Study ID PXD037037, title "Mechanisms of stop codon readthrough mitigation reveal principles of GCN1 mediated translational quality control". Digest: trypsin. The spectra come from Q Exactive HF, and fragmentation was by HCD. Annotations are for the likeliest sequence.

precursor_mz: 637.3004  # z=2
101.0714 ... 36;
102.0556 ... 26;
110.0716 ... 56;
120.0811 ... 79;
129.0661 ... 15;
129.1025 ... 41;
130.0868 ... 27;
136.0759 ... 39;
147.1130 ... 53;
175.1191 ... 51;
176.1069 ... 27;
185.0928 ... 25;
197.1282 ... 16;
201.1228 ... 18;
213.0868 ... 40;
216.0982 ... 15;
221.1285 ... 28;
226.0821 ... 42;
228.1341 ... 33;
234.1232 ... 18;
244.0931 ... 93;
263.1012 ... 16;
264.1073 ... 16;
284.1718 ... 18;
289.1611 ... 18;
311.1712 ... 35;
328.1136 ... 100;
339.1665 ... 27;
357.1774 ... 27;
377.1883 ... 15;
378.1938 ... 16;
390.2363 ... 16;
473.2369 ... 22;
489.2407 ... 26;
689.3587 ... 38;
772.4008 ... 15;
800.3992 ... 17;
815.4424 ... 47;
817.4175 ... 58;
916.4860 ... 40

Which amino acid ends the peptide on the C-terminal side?
Residue: lysine (K).

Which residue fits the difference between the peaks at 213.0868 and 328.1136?
Delta = 115.0268; match: aspartate (D) (residue mass 115.0269).

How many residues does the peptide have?
A total of 11 residues.

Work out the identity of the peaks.
| m/z | ion |
|---|---|
| 110.0716 | Imm-H |
| 120.0811 | Imm-F |
| 129.1025 | y1-H2O |
| 130.0868 | y1-NH3 |
| 147.1130 | y1 |
| 185.0928 | a2 |
| 213.0868 | b2 |
| 284.1718 | y2 |
| 328.1136 | b3 |
| 815.4424 | y7 |

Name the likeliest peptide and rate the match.
1. DPDMPTVSFHK: 99%
Apparently also in the isolation window: ENIVQTVAENR, charge 2, m/z 636.83; its peaks: y1 175.1191, b2 244.0931, y2 289.1611, b3 357.1774, y4 489.2407, y6 689.3587, y7 817.4175, y8 916.4860